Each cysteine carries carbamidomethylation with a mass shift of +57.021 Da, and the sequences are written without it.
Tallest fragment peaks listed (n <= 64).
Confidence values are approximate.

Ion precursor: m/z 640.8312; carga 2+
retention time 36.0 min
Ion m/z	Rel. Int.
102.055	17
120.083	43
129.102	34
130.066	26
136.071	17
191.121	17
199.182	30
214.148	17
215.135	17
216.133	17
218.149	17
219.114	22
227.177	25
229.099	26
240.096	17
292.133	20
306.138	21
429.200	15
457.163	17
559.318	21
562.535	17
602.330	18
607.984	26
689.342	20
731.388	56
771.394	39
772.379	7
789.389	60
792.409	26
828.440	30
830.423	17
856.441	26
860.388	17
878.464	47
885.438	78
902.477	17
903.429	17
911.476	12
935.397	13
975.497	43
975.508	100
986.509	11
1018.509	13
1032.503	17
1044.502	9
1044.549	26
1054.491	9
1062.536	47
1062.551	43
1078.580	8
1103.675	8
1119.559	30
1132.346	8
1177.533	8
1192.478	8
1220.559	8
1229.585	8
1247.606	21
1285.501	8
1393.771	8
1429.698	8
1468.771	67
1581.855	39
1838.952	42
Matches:
- AFSPFGDIVEAK 0.90
PTMs: none | Molecular formula: C60H89N13O18 | Share of listed intensity explained: 27% | Bond coverage: 5 of 11 | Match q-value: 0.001 | Protein: Glycine-rich RNA-binding protein 1-like (E5676_scaffold303G00650, A0A5A7TTT9) | Residues: 27-38 | Protein's organism: Cucumis melo | Residues whose order the peaks leave open: A1-F2, G6-E10, A11-K12
Ions assigned: 218.149 = y2 +AK | 731.388 = y7 | 878.464 = y8 +F | 975.508 = y9 +P | 1062.551 = y10 +S | 219.114 = b2 +AF | 129.102 = y1-H2O | 1044.549 = y10-H2O | 191.121 = a2 | 102.055 = E immonium | 120.083 = F immonium

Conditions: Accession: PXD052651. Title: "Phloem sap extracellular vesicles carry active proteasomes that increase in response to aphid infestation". The material is from Cucumis melo var. momordica. Conditions of this sample: material: phloem sap extracellular vesicles. Proteins were proteolysed with trypsin. Which instrument? TripleTOF 5600.